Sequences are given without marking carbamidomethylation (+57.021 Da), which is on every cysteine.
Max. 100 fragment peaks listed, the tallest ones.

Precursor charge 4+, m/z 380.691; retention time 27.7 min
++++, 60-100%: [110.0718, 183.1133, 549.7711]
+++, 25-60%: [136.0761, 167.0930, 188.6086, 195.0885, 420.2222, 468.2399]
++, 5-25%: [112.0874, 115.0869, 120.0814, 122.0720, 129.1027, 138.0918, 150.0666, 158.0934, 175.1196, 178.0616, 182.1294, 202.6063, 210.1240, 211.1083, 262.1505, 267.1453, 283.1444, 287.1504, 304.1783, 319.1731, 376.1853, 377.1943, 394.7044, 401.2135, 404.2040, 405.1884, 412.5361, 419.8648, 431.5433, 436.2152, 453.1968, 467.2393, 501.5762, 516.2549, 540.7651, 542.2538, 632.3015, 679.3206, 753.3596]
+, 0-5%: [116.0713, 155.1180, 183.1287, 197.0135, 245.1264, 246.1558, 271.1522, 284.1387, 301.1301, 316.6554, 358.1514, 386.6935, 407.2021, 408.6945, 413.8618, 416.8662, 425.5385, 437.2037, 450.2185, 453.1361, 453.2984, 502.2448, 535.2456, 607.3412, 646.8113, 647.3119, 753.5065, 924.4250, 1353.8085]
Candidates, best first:
- QVGHYFRPDTGSR, secure, 99%
PTMs: none | Elemental formula: C66H98N22O20 | Calculated monoisotopic mass: 1518.7328 Da | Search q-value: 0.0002 | Order not fixed by the main ion series: Q1-V2
Fragment matches:
ion	m/z
y1	175.1196
y2	262.1505
y3	319.1731
y4	420.2222
y5	535.2456
y6	632.3015
y6 2+	316.6554
y7 2+	394.7044
y8 2+	468.2399
y9 2+	549.7711
y10 3+	412.5361
y11 2+	646.8113
y11 3+	431.5433
y1-NH3	158.0934
y2-NH3	245.1264
y9-H2O 2+	540.7651
b2-H2O	210.1240
b2-NH3	211.1083
b3-H2O	267.1453
b4-H2O	404.2040
b4-NH3	405.1884
b4-H2O 2+	202.6063
b5-H2O 2+	284.1387
b7-NH3 2+	436.2152
b9-NH3 2+	542.2538
precursor-H2O 4+	376.1853
internal-GH-CO	167.0930
internal-GH	195.0885
internal-HY	301.1301
internal-FR	304.1783
internal-GHY	358.1514
internal-YFR	467.2393
internal-FRPD	516.2549
H immonium	110.0718
R-NH3 immonium	112.0874
F immonium	120.0814
Y immonium	136.0761
y11 2+ isotope	647.3119

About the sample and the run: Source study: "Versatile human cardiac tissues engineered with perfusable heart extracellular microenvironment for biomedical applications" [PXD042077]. Taxon: Sus scrofa domesticus. Conditions of this sample: material: decellularized heart extracellular matrix hydrogel. The peptides result from digestion with trypsin. Recorded with HCD fragmentation (instrument: Q Exactive HF).